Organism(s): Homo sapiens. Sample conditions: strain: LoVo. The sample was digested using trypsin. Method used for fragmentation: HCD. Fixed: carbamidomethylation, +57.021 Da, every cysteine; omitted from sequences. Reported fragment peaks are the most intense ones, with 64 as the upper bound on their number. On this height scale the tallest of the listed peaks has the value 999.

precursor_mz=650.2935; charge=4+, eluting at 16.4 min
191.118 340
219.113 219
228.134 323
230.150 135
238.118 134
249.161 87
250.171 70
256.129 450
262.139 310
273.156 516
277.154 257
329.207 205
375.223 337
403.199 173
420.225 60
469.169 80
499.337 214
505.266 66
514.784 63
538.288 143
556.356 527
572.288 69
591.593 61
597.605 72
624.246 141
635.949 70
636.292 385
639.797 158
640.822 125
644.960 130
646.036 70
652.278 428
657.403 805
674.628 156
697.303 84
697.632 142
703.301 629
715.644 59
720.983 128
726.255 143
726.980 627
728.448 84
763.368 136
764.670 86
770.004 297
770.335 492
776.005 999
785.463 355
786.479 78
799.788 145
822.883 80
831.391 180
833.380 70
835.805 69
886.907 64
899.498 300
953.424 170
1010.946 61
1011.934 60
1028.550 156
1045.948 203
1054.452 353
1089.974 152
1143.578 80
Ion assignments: 499.337 is y4, 250.171 is y4(2+), 556.356 is y5, 657.403 is y6, 329.207 is y6(2+), 728.448 is y7, 785.463 is y8, 899.498 is y9, 1028.550 is y10, 514.784 is y10(2+), 1143.578 is y11, 572.288 is y11(2+), 640.822 is y12(2+), 831.391 is y15(2+), 597.605 is y16(3+), 953.424 is y17(2+), 635.949 is y17(3+), 1010.946 is y18(2+), 1054.452 is y19(2+), 703.301 is y19(3+), 1089.974 is y20(2+), 726.980 is y20(3+), 776.005 is y21(3+), 273.156 is b2, 420.225 is b3, 624.246 is b16(3+), 822.883 is y15-NH3(2+), 886.907 is y16-H2O(2+), 1045.948 is y19-NH3(2+), 256.129 is b2-NH3, 403.199 is b3-NH3, 646.036 is parent-NH3(4+), 191.118 is internal-FA-CO, 219.113 is internal-FA
Putative peptide: (carb)-TKFASDDEHDEHDENGATGPVKR
How sure: near certain
Modifications: carbamylation on the N-terminus
Theoretical neutral mass: 2597.1379 Da
Share of listed intensity explained: 63%
Cleavages seen: 16 of 22
Protein's organism: Homo sapiens
Measured neutral mass: 2597.145 Da
Order not shown by the fragments: T1-K2, H9-E11, P20-R23